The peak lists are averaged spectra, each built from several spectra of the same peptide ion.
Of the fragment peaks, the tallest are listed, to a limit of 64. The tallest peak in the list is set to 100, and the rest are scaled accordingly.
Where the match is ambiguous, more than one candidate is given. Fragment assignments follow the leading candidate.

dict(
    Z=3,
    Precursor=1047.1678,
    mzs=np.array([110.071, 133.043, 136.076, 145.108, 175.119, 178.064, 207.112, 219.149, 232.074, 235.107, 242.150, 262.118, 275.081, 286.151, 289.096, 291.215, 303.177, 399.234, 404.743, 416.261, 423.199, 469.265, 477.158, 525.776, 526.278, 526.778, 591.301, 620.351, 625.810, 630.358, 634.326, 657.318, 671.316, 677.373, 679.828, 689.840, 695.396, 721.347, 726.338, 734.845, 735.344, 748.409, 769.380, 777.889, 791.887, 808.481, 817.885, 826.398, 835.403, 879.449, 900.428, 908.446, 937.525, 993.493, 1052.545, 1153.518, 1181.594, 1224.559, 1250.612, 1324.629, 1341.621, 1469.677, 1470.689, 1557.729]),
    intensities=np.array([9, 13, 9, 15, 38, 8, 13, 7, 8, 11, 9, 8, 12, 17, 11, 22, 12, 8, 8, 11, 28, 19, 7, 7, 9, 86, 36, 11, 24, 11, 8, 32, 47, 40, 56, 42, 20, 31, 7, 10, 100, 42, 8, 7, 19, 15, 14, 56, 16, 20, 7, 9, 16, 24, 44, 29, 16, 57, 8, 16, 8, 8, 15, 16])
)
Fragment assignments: y1 at 175.12, y2 at 303.18, y3 at 416.26, y5 at 620.35, y6 at 677.37, y7 at 748.41, y8 at 879.45, y9 at 993.49, y10 at 1153.52, y11 at 1224.56, y13 at 1470.69, y14 at 1557.73, b2 at 423.20, b3 at 695.40, b4 at 808.48, b4++ at 404.74, b5 at 937.53, b5++ at 469.27, b6 at 1052.55, b6++ at 526.78, b7 at 1181.59, b7++ at 591.30, b8 at 1341.62, b8++ at 671.32, b9 at 1469.68, b9++ at 735.34, b10++ at 791.89, b11++ at 835.40, y2-NH3 at 286.15, y3-NH3 at 399.23, b9-H2O++ at 726.34, b11-H2O++ at 826.40, b12-NH3++ at 900.43, internal-SF-CO at 207.11, internal-AC(cam) at 232.07, internal-SF at 235.11, internal-QI at 242.15, internal-GGF at 262.12, internal-C(cam)N at 275.08, internal-C(cam)Q at 289.10, internal-AC(cam)NM at 477.16, internal-DK(itraq4)LE at 630.36, immonium C(cam) at 133.04, immonium Y at 136.08, tag ion at 145.11
Assignment: (itraq4)-YDK(itraq4)LEDEC(cam)QISFVAC(cam)NMAGGFLQR
How sure: almost certain, 99%
Chemical formula: C130[13C]6H211N35[15N]2O42S3
Bond coverage: 20 of 23
Stretches of unproven order: Y1-D2, F12-V13, G20-F21

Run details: Source species: Plasmodium falciparum. Fragmentation = HCD.